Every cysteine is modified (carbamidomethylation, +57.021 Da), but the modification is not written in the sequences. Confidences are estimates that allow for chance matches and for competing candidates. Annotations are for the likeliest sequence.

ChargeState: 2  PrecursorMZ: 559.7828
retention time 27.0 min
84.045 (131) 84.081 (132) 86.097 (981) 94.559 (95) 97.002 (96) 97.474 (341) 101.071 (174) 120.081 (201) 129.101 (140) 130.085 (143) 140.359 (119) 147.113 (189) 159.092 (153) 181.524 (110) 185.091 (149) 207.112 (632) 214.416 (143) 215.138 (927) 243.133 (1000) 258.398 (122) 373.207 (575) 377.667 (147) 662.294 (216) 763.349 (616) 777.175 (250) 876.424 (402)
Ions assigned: 84.05 = E-H2O immonium, 84.08 = K-NH3 immonium, 86.10 = L/I immonium, 129.10 = y1-H2O, 130.09 = y1-NH3, 147.11 = y1, 185.09 = int(SP), 215.14 = a2, 243.13 = b2, 373.21 = y3, 662.29 = y6, 763.35 = y7, 876.42 = y8
Matches: {"LEITDSSPEK": "99%"}
Formula: C47H79N11O20
Theoretical neutral mass: 1117.5503 Da
Precursor mass error: +0.7 ppm
Cleavages seen: 5 of 9
Order not fixed by the main ion series: L1-E2, D5-S7, P8-E9

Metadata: The origin of the sample is Paramecium tetraurelia. The digestion used trypsin. Recorded on timsTOF Pro 2.